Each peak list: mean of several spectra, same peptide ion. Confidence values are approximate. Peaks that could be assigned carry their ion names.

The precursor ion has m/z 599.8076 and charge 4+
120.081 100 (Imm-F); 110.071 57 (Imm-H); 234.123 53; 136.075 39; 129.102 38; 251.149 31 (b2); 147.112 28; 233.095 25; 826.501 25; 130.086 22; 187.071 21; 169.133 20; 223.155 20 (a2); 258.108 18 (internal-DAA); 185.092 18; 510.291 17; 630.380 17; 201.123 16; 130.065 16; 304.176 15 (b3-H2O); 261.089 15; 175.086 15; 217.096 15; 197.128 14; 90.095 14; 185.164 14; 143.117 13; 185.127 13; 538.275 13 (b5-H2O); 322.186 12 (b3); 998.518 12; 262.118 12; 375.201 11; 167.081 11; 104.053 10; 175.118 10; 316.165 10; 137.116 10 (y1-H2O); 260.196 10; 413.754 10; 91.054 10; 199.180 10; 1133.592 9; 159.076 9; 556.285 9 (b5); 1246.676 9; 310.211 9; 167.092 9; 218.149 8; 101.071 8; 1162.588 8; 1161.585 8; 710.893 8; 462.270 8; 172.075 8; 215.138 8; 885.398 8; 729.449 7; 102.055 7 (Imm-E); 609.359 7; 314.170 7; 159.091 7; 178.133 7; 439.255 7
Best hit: HLAFSVDDIDAAVAHLESHNVK[Label:13C(6)15N(2)]
Chance of being right: 0.60

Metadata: Material from Escherichia coli was analysed. The method of fragmentation was HCD.